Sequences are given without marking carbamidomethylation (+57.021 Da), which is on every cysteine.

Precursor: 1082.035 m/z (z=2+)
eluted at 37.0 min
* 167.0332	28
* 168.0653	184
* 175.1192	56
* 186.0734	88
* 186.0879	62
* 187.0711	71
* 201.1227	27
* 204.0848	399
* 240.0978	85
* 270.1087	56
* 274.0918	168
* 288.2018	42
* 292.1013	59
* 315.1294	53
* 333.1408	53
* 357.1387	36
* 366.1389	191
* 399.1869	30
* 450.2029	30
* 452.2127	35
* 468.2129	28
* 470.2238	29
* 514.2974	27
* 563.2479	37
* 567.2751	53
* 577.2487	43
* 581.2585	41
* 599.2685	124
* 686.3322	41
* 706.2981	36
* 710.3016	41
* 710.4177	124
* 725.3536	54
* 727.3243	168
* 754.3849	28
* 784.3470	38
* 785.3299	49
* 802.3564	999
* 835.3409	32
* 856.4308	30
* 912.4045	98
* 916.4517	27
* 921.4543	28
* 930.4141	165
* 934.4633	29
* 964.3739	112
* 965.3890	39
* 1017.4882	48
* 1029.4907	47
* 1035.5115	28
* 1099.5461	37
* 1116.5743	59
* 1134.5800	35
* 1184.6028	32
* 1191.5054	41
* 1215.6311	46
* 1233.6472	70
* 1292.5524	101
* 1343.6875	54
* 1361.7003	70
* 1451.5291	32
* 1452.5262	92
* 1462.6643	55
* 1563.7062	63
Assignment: QLSLGQGSYTVVQPGDSLEQG [90%]
Explained intensity: 46% | Cleavages seen: 6 of 20 | Species: Homo sapiens | Order not shown by the fragments: Q1-Y9, P14-L18, E19-G21
Fragment annotation: 186.09 = y2-H2O, 187.07 = y2-NH3, 201.12 = internal LS, 270.11 = internal PGD, 315.13 = y3-H2O, 333.14 = y3, 357.14 = internal PGDS, 470.22 = internal PGDSL, 599.27 = internal PGDSLE, 784.35 = y8-H2O, 785.33 = y8-NH3, 802.36 = y8, 912.40 = y9-H2O, 916.45 = b9-H2O, 930.41 = y9, 934.46 = b9, 1029.49 = y10, 1035.51 = b10, 1116.57 = b11-H2O, 1134.58 = b11, 1215.63 = b12-H2O, 1233.65 = b12, 1343.69 = b13-H2O, 1361.70 = b13, 1462.66 = y14-NH3

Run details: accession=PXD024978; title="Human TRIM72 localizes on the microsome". The biological material was derived from Homo sapiens. Conditions of this sample: strain: HEK293T; material: TRIM72-bound microvesicle fraction (size exclusion chromatography); genotype: overexpression of 2xStrep-tagged human TRIM72; time: 48 h after transfection; extract: streptactin affinity purification and size exclusion fraction, FASP digest. The protease used was trypsin. Recorded with HCD fragmentation (instrument: Q Exactive).